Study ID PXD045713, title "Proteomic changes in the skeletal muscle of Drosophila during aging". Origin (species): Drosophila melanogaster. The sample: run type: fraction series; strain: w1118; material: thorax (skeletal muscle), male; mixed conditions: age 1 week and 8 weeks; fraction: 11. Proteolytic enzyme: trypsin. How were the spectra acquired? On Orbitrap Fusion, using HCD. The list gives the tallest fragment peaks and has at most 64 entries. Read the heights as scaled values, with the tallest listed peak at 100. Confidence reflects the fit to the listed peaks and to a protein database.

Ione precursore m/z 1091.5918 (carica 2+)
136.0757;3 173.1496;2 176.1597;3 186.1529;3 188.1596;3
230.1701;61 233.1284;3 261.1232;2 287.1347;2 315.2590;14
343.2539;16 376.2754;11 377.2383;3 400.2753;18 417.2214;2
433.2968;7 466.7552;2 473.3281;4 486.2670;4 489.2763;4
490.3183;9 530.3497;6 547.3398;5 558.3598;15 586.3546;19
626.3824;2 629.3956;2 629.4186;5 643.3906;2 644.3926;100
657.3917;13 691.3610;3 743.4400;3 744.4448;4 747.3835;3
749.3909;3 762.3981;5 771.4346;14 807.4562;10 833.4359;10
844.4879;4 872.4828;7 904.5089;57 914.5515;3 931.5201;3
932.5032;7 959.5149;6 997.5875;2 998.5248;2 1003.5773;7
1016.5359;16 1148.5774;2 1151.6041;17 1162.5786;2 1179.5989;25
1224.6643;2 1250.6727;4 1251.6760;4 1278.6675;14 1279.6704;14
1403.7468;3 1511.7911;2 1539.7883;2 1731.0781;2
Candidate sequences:
* [TMT6plex]-IGWANTSGYVPYPGGGK[TMT6plex] (prob. 99%)
Modifications: a TMT 6/10/11-plex tag on the N-terminus and a TMT 6/10/11-plex tag on K17
Molecular formula: C96[13C]8H154N22[15N]2O27
Precursor error: +3.0 ppm
Matched intensity: 84%
Bonds covered: 16 of 16
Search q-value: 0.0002
From protein: Ryanodine receptor (RyR, Q24498)
Location: 687-703
Precursor neutral mass: 2181.169 Da
Fragment annotation: 376.28 y1, 433.30 y2, 490.32 y3, 547.34 y4, 644.39 y5, 807.46 y6, 904.51 y7, 1003.58 y8, 343.25 b1, 400.28 b2, 586.35 b3, 657.39 b4, 771.43 b5, 872.48 b6, 959.51 b7, 1016.54 b8, 1179.60 b9, 1278.67 b10, 998.52 b8-H2O, 1162.58 b9-NH3, 315.26 a1, 558.36 a3, 629.40 a4, 743.44 a5, 844.49 a6, 931.52 a7, 1151.60 a9, 1250.67 a10, 233.13 int(PY-CO), 261.12 int(PY), 287.13 int(ANT), 136.08 imm. Y, 230.17 intact tag, 1251.68 a10 13C, 1279.67 b10 13C